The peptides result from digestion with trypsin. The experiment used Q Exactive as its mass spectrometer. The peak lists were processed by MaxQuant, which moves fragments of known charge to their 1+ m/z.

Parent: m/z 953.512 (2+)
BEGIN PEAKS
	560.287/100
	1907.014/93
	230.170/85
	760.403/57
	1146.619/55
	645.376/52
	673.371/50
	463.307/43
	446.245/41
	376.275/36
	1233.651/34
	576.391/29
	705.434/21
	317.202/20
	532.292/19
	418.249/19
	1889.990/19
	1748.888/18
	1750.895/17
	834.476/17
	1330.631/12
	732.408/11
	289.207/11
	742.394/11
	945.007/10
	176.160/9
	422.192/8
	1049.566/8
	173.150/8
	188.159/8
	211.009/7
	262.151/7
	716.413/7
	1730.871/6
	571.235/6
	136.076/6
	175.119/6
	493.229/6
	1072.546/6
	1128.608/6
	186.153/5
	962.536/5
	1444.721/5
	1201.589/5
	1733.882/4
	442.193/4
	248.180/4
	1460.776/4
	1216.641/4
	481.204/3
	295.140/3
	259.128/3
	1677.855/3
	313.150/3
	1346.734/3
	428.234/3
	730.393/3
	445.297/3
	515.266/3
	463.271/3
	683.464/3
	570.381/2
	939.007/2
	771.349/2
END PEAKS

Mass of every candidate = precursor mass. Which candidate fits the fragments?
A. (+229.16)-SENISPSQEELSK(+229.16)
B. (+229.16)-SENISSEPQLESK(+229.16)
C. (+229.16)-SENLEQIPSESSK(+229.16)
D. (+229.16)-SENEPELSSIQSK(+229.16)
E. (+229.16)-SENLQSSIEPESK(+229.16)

It's A: (+229.16)-SENISPSQEELSK(+229.16). Ion types: b and y; matched: 19 for A, 13 for B, 9 for C, 7 for D and 9 for E.

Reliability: 99%
Matched peaks: whole tag at 230.170, a1 at 289.207, int PSQ-H2O at 295.140, int PSQ at 313.150, b1 at 317.202, y1 at 376.275, a2 at 418.249, b2-H2O at 428.234, int PSQE at 442.193, y2-H2O at 445.297, b2 at 446.245, y2 at 463.307, a3 at 532.292, b3 at 560.287, int PSQEE at 571.235, y3 at 576.391, a4 at 645.376, b4 at 673.371, y4 at 705.434, a5 at 732.408, b5-H2O at 742.394, b5 at 760.403, y5 at 834.476, prec-NH3++ at 945.007, y6 at 962.536, y7 at 1049.566, b8 at 1072.546, y8-H2O at 1128.608, y8 at 1146.619, b9 at 1201.589, y9 at 1233.651, b10 at 1330.631, y10 at 1346.734, y11 at 1460.776